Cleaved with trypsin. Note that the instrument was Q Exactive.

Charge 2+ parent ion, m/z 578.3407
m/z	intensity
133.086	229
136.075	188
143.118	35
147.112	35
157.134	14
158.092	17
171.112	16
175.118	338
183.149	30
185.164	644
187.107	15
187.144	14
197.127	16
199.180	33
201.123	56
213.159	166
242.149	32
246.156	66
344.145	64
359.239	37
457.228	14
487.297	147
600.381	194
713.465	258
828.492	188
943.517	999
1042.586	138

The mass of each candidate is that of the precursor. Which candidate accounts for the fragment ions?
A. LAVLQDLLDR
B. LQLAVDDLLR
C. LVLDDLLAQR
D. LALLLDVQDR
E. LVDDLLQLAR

Answer: E
Matched b and y ions per candidate: 2 for A, 3 for B, 6 for C, 2 for D and 10 for E.

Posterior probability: 0.99
Peak assignments: 158.092: y1-NH3 | 175.118: y1 | 185.164: a2 | 213.159: b2 | 242.149: int. LQ | 246.156: y2 | 344.145: int. DDL | 359.239: y3 | 457.228: int. DDLL | 487.297: y4 | 600.381: y5 | 713.465: y6 | 828.492: y7 | 943.517: y8 | 1042.586: y9